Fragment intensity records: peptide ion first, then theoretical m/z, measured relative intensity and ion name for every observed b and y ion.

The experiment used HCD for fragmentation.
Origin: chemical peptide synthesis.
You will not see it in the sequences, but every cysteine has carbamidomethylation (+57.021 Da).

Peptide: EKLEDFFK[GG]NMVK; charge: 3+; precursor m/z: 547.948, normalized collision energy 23
147.113 989 y1
246.181 360 y2
367.205 370 y5++
377.222 150 y3
440.739 579 y6++
491.265 849 y4
500.271 100 b4
514.273 999 y7++
571.787 230 y8++
576.290 280 b8++
615.298 609 b5
636.308 140 y9++
692.850 789 y10++
698.832 270 b10++
733.403 999 y5
748.366 569 b11++
762.367 480 b6
880.471 400 y6

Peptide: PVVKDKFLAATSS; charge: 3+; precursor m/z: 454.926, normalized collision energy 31
106.050 999 y1
193.082 729 y2
197.128 939 b2
294.130 30 y3
296.197 200 b3
334.211 50 b6++
407.745 60 b7++
424.292 30 b4
464.287 110 b8++
499.805 240 b9++
535.324 230 b10++
539.319 70 b5
585.848 100 b11++
629.364 30 b12++
633.359 20 y12++
667.414 30 b6
814.482 50 b7
927.566 40 b8
998.603 30 b9
1069.641 20 b10

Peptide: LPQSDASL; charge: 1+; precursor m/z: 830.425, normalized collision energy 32
211.144 260 b2
219.134 100 y2
339.203 330 b3
426.235 230 b4
492.230 50 y5
541.262 559 b5
612.299 440 b6
620.289 60 y6
699.331 310 b7
717.341 999 y7

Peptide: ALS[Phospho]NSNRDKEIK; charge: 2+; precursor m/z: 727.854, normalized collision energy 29
147.113 380 y1
185.128 110 b2
260.197 999 y2
389.239 150 y3
517.334 390 y4
552.294 400 y9++
598.259 140 b10++
635.793 140 y10++
654.801 220 b11++

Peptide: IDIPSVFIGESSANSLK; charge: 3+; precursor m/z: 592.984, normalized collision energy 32
147.113 170 y1
229.118 370 b2
260.197 30 y2
342.202 80 b3
347.229 70 y3
439.255 30 b4
461.272 150 y4
526.287 80 b5
532.309 110 y5
619.341 140 y6
625.356 160 b6
706.373 420 y7
718.375 120 y14++
772.424 230 b7
774.917 40 y15++
835.416 190 y8
892.437 999 y9
1005.521 210 y10
1152.589 140 y11

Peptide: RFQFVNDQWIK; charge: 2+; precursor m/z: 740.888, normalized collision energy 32
147.113 559 y1
260.197 440 y2
304.177 40 b2
339.690 50 b5++
396.711 20 b6++
432.235 130 b3
446.276 180 y3
454.225 140 b7++
518.254 40 b8++
574.335 180 y4
579.304 160 b4
611.294 220 b9++
667.836 30 b10++
678.372 310 b5
689.362 30 y5
792.415 160 b6
803.405 40 y6
902.473 20 y7
907.442 789 b7
1035.501 999 b8
1049.542 20 y8
1177.600 60 y9
1221.580 509 b9
1324.668 20 y10
1334.664 200 b10

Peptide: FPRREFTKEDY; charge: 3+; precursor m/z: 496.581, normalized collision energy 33
182.081 430 y1
279.169 40 b4++
297.108 160 y2
343.690 40 b5++
401.230 10 b3
417.224 30 b6++
467.748 160 b7++
531.796 519 b8++
596.317 410 b9++
622.307 10 y9++
653.831 999 b10++
670.833 30 y10++
934.489 10 b7

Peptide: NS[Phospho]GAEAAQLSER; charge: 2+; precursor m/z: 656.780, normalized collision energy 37
175.119 380 y1
282.049 90 b2
304.162 70 y2
339.070 80 b3
391.194 320 y3
410.107 30 b4
504.278 310 y4
539.150 10 b5
632.336 430 y5
703.373 789 y6
774.410 999 y7
903.453 809 y8
974.490 260 y9
1031.512 160 y10

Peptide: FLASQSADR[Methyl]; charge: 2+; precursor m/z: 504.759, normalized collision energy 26
189.135 40 y1
261.160 410 b2
295.648 10 y5++
304.162 10 y2
332.197 100 b3
339.164 10 y6++
374.683 30 y7++
375.199 40 y3
419.229 20 b4
431.225 40 y8++
462.231 160 y4
590.289 110 y5
677.321 370 y6
748.358 999 y7
861.442 60 y8